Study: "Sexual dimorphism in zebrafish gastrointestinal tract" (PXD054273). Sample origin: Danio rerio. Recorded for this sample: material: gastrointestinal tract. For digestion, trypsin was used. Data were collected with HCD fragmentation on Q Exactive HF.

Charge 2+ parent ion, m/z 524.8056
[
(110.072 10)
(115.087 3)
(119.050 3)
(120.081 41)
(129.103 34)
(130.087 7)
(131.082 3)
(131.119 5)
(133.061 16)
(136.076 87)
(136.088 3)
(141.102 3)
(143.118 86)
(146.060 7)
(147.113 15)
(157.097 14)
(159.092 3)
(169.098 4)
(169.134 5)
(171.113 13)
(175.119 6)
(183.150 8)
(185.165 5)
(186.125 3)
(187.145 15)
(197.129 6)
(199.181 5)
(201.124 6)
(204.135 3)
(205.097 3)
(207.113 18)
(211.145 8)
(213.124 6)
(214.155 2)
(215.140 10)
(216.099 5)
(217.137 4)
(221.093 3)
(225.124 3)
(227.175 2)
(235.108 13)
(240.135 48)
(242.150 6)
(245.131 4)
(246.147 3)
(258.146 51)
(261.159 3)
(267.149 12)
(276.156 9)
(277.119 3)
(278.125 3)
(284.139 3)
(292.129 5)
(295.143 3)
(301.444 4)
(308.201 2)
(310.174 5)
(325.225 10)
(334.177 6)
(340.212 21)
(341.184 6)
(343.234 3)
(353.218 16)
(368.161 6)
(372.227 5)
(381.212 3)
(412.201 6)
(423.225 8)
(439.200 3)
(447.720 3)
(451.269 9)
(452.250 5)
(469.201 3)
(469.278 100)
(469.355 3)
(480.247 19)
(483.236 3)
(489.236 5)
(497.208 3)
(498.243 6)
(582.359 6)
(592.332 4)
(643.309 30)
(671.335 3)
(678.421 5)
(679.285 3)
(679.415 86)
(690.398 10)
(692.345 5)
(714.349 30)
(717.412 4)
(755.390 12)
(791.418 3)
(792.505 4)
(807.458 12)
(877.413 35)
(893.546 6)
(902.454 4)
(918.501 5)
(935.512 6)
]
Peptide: IQELLAAYK (fairly high, 90%)
Mods: none; Theoretical neutral mass: 1047.5964 Da; Error: +0.2 ppm; Share of listed intensity explained: 17%; Source protein: mRNA (2'-O-methyladenosine-N(6)-)-methyltransferase (pcif1, A0A0R4IKJ1); Position in protein: 665-673; Organism: Danio rerio; Precursor neutral mass: 1047.597 Da
Annotated peaks: imm Y 136.08; y1-H2O 129.10; y1 147.11; y7 807.46; y1-NH3 130.09; b2 242.15; y8 935.51; y8-NH3 918.50; y6 678.42; y4 452.25; y2 310.17; y3 381.21; b2-NH3 225.12; a2 214.16
Likely co-fragmented peptide: GVTLPLPPAGK, charge 2, m/z 525.32; its peaks: b2 157.10; y2 204.14; b3 258.15; y5 469.28; y6 582.36; y7 679.42; y9 893.55